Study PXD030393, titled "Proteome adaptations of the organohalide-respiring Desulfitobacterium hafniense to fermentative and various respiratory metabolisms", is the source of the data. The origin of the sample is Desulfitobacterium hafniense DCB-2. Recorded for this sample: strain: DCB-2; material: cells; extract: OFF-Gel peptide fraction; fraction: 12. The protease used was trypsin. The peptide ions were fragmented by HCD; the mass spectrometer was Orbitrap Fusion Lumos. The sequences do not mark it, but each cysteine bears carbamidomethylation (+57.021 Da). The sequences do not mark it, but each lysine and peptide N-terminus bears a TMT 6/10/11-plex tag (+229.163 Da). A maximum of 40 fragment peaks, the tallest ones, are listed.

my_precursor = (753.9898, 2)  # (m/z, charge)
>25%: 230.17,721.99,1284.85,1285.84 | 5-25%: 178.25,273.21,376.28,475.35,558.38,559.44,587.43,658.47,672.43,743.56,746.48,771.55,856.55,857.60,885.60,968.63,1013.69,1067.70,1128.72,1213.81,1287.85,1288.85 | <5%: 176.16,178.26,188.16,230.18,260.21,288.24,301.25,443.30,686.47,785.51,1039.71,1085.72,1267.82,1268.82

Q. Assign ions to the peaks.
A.
376.28 y1
475.35 y2
587.43 b1
658.47 b2
771.55 b3
885.60 b4
443.30 b4^2+
558.38 y3-CH4SO
672.43 y4-CH4SO
785.51 y5-CH4SO
856.55 y6-CH4SO
968.63 b5-CH4SO
1067.70 b6-CH4SO
559.44 a1
743.56 a3
857.60 a4
721.99 precursor-CH4SO^2+
230.17 tag ion

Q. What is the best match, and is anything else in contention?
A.
1) KAINM[+15.9949]VK [99%]

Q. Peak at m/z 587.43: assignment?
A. The identity of the m/z 587.43 peak is b1: the first residue (K), charge 1+.

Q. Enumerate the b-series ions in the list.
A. b1, b2, b3 and b4.

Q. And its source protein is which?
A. Iron-sulfur cluster carrier protein (Dhaf_3049, B8G011), residues 188 to 194.

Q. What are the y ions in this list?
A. y1 and y2.